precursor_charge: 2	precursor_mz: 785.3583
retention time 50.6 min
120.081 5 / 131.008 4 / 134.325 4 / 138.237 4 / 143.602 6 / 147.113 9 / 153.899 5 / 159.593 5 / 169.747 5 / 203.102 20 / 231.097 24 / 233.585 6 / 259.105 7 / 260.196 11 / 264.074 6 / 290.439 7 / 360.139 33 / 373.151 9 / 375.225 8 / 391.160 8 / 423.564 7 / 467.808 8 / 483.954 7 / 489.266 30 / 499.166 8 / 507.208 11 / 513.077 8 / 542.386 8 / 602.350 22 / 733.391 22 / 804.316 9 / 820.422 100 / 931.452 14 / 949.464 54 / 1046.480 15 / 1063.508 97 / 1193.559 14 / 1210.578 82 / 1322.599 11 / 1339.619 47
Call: TEEFNESMINDIK
P(correct): 99%
Lower-ranked matches: none
Formula: C66H104N16O26S
Monoisotopic mass: 1568.7028 Da
Precursor error: -0.5 ppm
Matched intensity: 85%
Backbone bonds with an ion: 11 of 12
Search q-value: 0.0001
Protein match: Small ribosomal subunit protein bS1 (rpsA, Q99U14)
Location: 2-14
Organism: Staphylococcus aureus
Neutral mass: 1568.702 Da
Peak annotations:
120.081 5 imm(F) / 131.008 4 ? / 134.325 4 ? / 138.237 4 ? / 143.602 6 ? / 147.113 9 y1+ / 153.899 5 ? / 159.593 5 ? / 169.747 5 ? / 203.102 20 a2+ / 231.097 24 b2+ / 233.585 6 ? / 259.105 7 ? / 260.196 11 y2+ / 264.074 6 ? / 290.439 7 ? / 360.139 33 b3+ / 373.151 9 EFN-H2O internal / 375.225 8 y3+ / 391.160 8 EFN internal / 423.564 7 ? / 467.808 8 ? / 483.954 7 ? / 489.266 30 y4+ / 499.166 8 ? / 507.208 11 b4+ / 513.077 8 ? / 542.386 8 ? / 602.350 22 y5+ / 733.391 22 y6+ / 804.316 9 ? / 820.422 100 y7+ / 931.452 14 y8-H2O+ / 949.464 54 y8+ / 1046.480 15 y9-NH3+ / 1063.508 97 y9+ / 1193.559 14 y10-NH3+ / 1210.578 82 y10+ / 1322.599 11 y11-NH3+ / 1339.619 47 y11+

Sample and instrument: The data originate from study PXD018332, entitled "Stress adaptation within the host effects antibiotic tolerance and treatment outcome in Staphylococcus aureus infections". Source species: Staphylococcus aureus. Experimental condition: extract: insoluble protein fraction, trypsin digest. The proteins underwent trypsin digestion. The mass spectrometer was Q Exactive.